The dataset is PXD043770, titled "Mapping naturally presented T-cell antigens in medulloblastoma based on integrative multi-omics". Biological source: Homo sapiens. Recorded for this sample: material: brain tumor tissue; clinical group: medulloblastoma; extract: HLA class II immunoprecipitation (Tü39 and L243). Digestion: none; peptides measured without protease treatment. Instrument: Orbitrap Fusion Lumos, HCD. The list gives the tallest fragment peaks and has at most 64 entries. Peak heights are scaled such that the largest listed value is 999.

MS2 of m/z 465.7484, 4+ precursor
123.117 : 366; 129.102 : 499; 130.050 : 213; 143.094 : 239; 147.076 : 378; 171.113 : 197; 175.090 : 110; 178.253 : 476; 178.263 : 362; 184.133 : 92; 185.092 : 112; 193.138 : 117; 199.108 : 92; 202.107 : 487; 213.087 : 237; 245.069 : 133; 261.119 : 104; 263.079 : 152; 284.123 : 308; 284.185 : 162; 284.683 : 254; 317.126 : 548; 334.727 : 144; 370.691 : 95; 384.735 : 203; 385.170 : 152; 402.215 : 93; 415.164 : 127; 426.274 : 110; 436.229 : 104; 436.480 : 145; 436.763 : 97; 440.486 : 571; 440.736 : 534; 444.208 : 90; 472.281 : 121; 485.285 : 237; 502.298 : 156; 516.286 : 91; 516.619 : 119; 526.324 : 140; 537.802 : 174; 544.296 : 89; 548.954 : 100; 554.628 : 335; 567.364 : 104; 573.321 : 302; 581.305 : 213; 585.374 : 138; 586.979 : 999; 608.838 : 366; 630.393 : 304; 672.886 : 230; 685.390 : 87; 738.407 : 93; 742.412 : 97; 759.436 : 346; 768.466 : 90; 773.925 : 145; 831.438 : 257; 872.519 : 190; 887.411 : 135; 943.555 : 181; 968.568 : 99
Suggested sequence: TPDAMKAAMALEKKLNQ (very strong)
Modifications: none
Elemental formula: C79H138N22O25S2
Monoisotopic mass: 1858.9645 Da
Error: +0.0 ppm
Protein's organism: Homo sapiens
Observed mass: 1858.964 Da
Order not fixed by the main ion series: K14-L15
Peaks accounted for:
123.117 : 366 <?>; 129.102 : 499 <?>; 130.050 : 213 <y1-NH3>; 143.094 : 239 <?>; 147.076 : 378 <y1>; 171.113 : 197 <a2>; 175.090 : 110 <?>; 178.253 : 476 <?>; 178.263 : 362 <?>; 184.133 : 92 <?>; 185.092 : 112 <int PD-CO>; 193.138 : 117 <?>; 199.108 : 92 <b2>; 202.107 : 487 <?>; 213.087 : 237 <int PD>; 245.069 : 133 <?>; 261.119 : 104 <y2>; 263.079 : 152 <?>; 284.123 : 308 <int PDA>; 284.185 : 162 <?>; 284.683 : 254 <?>; 317.126 : 548 <?>; 334.727 : 144 <?>; 370.691 : 95 <?>; 384.735 : 203 <?>; 385.170 : 152 <b4>; 402.215 : 93 <int AMKA>; 415.164 : 127 <int PDAM>; 426.274 : 110 <?>; 436.229 : 104 <?>; 436.480 : 145 <?>; 436.763 : 97 <y7^2>; 440.486 : 571 <y16^4>; 440.736 : 534 <y16^4 13C>; 444.208 : 90 <?>; 472.281 : 121 <y8^2>; 485.285 : 237 <?>; 502.298 : 156 <y4>; 516.286 : 91 <y14^3>; 516.619 : 119 <y14^3 13C>; 526.324 : 140 <?>; 537.802 : 174 <y9^2>; 544.296 : 89 <?>; 548.954 : 100 <?>; 554.628 : 335 <y15^3>; 567.364 : 104 <?>; 573.321 : 302 <y10^2>; 581.305 : 213 <?>; 585.374 : 138 <?>; 586.979 : 999 <y16^3>; 608.838 : 366 <y11^2>; 630.393 : 304 <y5>; 672.886 : 230 <y12^2>; 685.390 : 87 <?>; 738.407 : 93 <y13^2>; 742.412 : 97 <y6-NH3>; 759.436 : 346 <y6>; 768.466 : 90 <?>; 773.925 : 145 <y14^2>; 831.438 : 257 <y15^2>; 872.519 : 190 <y7>; 887.411 : 135 <?>; 943.555 : 181 <y8>; 968.568 : 99 <?>